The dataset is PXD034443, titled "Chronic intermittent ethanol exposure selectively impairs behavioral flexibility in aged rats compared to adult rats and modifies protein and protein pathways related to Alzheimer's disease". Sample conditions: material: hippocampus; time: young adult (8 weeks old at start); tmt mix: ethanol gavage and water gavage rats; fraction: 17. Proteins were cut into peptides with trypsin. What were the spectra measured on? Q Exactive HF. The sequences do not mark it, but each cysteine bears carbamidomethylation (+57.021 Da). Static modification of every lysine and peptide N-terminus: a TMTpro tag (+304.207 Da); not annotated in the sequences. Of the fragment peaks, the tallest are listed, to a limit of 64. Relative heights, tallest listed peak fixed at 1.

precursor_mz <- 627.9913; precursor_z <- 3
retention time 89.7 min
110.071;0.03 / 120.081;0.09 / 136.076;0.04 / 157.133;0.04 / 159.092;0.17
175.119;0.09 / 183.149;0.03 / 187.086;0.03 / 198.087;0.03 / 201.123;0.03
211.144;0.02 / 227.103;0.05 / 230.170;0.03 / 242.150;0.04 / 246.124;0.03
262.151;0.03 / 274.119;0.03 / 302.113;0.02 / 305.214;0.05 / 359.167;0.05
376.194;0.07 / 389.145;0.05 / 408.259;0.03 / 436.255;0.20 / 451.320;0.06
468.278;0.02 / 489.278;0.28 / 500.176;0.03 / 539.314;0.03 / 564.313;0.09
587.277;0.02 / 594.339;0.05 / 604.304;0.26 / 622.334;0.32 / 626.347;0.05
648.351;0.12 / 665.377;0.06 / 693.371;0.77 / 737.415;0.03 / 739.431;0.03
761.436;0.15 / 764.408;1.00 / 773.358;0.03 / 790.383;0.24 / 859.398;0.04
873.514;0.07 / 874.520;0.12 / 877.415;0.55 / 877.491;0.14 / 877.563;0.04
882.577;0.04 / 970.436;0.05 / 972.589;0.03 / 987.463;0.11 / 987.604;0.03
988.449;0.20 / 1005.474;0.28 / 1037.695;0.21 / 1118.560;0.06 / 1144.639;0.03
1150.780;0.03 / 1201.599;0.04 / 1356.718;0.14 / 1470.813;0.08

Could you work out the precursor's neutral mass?
It is 1880.952 Da, since (m/z − 1.00728) × 3 gives that value.

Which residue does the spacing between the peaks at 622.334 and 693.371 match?
That is a gap of 71.037, so it matches alanine (A) (residue mass 71.037).

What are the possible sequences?
MWAAIQSWDINSR, 99%

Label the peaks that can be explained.
b4 at 764.408 | b3 at 693.371 | y7 at 877.415 | b2 at 622.334 | y4 at 489.278 | y8 at 1005.474 | y5 at 604.304 | y6 at 790.383 | y8-NH3 at 988.449 | b1 at 436.255 | Imm-W at 159.092 | b5 at 877.491 | y8-H2O at 987.463 | y1 at 175.119 | y3 at 376.194 | a3 at 665.377 | y9 at 1118.560 | int SWD at 389.145 | y3-NH3 at 359.167 | a2 at 594.339 | whole tag at 305.214 | y7-H2O at 859.398 | int IQ at 242.150 | y2 at 262.151 | a1 at 408.259 | int SW-CO at 246.124 | int SW at 274.119 | y6-NH3 at 773.358 | int WD at 302.113 | y5-NH3 at 587.277

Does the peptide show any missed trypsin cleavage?
There are none.

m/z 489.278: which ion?
The peak at m/z 489.278 is y4: the last 4 residues (INSR), charge 1+.